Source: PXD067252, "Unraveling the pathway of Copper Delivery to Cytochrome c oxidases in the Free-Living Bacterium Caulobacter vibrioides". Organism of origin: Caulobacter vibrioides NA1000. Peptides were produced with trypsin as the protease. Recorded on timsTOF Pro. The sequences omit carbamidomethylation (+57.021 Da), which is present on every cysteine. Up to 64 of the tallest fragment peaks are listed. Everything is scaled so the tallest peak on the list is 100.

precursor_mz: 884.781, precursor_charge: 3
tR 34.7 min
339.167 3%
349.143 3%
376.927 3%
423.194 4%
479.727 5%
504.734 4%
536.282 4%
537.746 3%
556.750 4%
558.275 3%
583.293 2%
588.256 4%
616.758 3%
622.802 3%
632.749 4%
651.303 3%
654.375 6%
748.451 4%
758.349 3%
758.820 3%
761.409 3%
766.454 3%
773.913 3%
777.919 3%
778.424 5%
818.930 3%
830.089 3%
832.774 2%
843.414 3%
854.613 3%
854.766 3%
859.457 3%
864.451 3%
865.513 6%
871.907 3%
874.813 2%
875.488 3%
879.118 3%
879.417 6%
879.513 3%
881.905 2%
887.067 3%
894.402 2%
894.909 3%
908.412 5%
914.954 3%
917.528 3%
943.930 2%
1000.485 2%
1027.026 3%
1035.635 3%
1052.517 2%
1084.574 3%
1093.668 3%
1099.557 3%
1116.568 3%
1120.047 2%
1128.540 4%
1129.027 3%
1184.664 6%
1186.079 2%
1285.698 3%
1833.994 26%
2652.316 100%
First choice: GDLHIDM(ox)HHTVEDTGIVLGQAIHK (very likely, 90%)
Monoisotopic mass: 2651.3126 Da
Cleavages seen: 10 of 23
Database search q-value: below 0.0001
Taxon: Caulobacter vibrioides
Neutral mass: 2651.321 Da
Residues the ladder does not order: G1-H4, M7-H8, H9-D13, G15-I16, G19-A21, I22-K24
Interpreted peaks: y7 (766.454); y8 (865.513); y10 (1035.635); y16++ (859.457); b4 (423.194); b5 (536.282); b6 (651.303); b13++ (758.820); b16++ (894.402); b17++ (943.930); b18++ (1000.485); b21++ (1128.540); b21-NH3++ (1120.047); prec-NH3+++ (879.118); prec (2652.316); b16++ isotope (894.909)